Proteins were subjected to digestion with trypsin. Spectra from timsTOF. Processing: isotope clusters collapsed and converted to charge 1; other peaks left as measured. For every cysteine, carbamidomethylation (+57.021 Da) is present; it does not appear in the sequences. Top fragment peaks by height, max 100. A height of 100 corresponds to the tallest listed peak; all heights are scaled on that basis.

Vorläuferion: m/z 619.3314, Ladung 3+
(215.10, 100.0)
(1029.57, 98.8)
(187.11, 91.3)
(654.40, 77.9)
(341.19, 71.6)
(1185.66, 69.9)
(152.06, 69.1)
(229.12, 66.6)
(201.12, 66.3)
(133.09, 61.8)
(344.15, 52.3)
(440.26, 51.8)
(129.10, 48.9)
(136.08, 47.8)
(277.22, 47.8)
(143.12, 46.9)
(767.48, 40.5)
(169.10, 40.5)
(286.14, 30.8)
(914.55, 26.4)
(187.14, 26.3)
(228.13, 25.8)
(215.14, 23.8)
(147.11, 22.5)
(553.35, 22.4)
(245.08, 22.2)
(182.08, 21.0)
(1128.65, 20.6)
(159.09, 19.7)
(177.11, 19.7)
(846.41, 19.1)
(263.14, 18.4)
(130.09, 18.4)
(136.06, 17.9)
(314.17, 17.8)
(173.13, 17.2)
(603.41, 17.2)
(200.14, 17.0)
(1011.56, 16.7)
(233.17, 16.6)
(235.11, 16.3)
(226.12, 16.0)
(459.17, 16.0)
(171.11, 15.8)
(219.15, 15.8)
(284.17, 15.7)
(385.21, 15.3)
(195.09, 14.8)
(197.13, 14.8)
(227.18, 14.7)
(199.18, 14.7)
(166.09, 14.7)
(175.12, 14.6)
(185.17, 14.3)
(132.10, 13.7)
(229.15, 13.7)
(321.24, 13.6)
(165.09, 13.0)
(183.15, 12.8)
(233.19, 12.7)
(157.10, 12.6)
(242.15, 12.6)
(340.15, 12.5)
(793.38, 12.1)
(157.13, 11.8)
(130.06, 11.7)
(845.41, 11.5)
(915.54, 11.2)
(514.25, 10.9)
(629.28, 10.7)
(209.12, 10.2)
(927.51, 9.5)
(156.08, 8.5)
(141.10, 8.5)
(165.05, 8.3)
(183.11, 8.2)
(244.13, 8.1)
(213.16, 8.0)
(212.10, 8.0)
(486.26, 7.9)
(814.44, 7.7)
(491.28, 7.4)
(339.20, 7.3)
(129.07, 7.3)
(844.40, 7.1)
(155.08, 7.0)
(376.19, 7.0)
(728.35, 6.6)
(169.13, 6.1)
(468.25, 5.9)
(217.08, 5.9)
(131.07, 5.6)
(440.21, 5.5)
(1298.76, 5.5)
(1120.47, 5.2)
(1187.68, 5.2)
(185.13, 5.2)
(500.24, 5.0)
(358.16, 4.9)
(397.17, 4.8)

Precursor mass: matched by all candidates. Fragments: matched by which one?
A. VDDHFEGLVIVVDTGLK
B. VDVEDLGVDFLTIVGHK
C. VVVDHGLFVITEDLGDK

B.

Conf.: 0.99
Identified fragments:
147.11	y1
284.17	y2
341.19	y3
440.26	y4
553.35	y5
654.40	y6
767.48	y7
914.55	y8
1029.57	y9
1128.65	y10
1185.66	y11
1298.76	y12
215.10	b2
314.17	b3
728.35	b7
129.10	y1-H2O
130.09	y1-NH3
1011.56	y9-H2O
187.11	a2
286.14	internal-DLG
340.15	internal-EDL-H2O
344.15	internal-DVE
358.16	internal-EDL
376.19	internal-DFL
385.21	internal-DLGV
459.17	internal-DVED